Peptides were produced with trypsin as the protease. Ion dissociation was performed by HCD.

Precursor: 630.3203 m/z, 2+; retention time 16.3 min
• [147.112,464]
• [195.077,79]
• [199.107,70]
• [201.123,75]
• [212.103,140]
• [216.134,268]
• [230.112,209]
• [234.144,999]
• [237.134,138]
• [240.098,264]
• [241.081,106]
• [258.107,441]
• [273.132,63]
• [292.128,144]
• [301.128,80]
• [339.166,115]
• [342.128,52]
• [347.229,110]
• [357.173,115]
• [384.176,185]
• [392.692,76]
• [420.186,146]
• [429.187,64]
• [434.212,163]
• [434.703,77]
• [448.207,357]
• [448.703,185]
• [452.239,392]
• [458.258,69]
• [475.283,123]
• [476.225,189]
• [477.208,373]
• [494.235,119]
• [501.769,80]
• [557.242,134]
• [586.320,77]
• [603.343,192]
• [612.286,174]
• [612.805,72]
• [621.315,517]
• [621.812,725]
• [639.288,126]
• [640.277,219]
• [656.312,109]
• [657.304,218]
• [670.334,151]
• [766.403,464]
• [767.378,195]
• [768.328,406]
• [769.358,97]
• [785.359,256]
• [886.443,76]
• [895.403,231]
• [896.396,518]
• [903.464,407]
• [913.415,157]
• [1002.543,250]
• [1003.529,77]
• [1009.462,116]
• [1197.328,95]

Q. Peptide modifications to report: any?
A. No, nothing to report.

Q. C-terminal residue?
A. Lysine [K].

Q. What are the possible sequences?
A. {"QEVHYQQISK": "99%"}

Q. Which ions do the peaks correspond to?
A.
y1: 147.112
y2: 234.144
y3: 347.229
y4: 475.283
y5: 603.343
y6: 766.403
y7: 903.464
y7++: 452.239
y8: 1002.543
y8++: 501.769
b2: 258.107
b3: 357.173
b4: 494.235
b5: 657.304
b6: 785.359
b7: 913.415
y2-H2O: 216.134
y4-NH3: 458.258
y5-NH3: 586.320
y7-NH3: 886.443
b2-H2O: 240.098
b2-NH3: 241.081
b3-H2O: 339.166
b4-H2O: 476.225
b4-NH3: 477.208
b5-H2O: 639.288
b5-NH3: 640.277
b6-NH3: 768.328
b6-H2O++: 384.176
b7-H2O: 895.403
b7-NH3: 896.396
b7-H2O++: 448.207
b7-NH3++: 448.703
b8-NH3: 1009.462
a2: 230.112
p-H2O++: 621.315
p-NH3++: 621.812
internal-IS: 201.123
internal-VH: 237.134
internal-HY-CO: 273.132
internal-YQ: 292.128
internal-HY: 301.128
internal-YQQ: 420.186
internal-HYQ: 429.187
internal-HYQQ: 557.242

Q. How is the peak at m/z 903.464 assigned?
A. At m/z 903.464 the ion is y7, which denotes the last 7 residues (HYQQISK), charge 1+.

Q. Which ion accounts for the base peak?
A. m/z: 234.144 | Ion: y2 | Description: the last 2 residues (SK), charge 1+

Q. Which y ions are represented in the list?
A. y1, y2, y3, y4, y5, y6, y7 and y8.

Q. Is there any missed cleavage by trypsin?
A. No.